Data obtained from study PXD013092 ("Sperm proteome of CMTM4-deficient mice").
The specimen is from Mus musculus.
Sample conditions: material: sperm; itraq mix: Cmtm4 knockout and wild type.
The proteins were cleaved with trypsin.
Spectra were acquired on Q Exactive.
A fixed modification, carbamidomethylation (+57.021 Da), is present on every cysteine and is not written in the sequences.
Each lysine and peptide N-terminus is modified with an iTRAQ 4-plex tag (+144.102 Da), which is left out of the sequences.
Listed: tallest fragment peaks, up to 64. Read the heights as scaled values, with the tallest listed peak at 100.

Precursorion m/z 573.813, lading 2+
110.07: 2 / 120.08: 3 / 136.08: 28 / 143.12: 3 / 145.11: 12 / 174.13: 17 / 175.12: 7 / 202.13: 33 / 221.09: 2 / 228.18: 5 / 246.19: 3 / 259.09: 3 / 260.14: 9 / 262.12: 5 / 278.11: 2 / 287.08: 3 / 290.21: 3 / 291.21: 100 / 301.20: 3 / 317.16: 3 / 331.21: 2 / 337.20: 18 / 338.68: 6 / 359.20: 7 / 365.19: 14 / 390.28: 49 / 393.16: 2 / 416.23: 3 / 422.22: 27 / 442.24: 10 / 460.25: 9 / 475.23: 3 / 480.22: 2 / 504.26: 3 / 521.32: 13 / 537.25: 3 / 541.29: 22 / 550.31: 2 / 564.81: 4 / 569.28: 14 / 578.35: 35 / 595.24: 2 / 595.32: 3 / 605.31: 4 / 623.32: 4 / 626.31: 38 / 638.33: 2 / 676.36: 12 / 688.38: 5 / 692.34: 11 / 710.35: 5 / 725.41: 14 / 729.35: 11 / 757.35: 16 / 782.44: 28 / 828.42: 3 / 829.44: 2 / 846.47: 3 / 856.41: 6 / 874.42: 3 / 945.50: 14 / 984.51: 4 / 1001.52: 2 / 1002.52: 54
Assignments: 291.21 [y1] | 390.28 [y2] | 626.31 [b5] | 578.35 [y4] | 202.13 [b1] | 136.08 [imm(Y)] | 782.44 [y6] | 422.22 [b3] | 541.29 [a4] | 337.20 [a2] | 174.13 [a1] | 757.35 [b6] | 569.28 [b4] | 725.41 [y5] | 365.19 [b2] | 945.50 [y7] | 521.32 [y3] | 145.11 [tag ion] | 729.35 [a6] | 856.41 [b7] | 262.12 [int(GFG)] | 564.81 [parent-H2O^2] | 120.08 [imm(F)] | 828.42 [a7] | 221.09 [int(YG)] | 393.16 [int(GFGM)]
Suggested sequence: GYGFGMVK
Match confidence: almost certain, 99%
Other possibilities: none in contention
Modifications: only the fixed ones
Formula: C48[13C]6H83N11[15N]2O12S
Theoretical neutral mass: 1145.6147 Da
Explained intensity: 71%
Cleavages seen: 7 of 7
Source protein: Non-selective voltage-gated ion channel VDAC3 (Vdac3, Q60931)
Position in protein: 21-28
Precursor neutral mass: 1145.611 Da
Order not shown by the fragments: none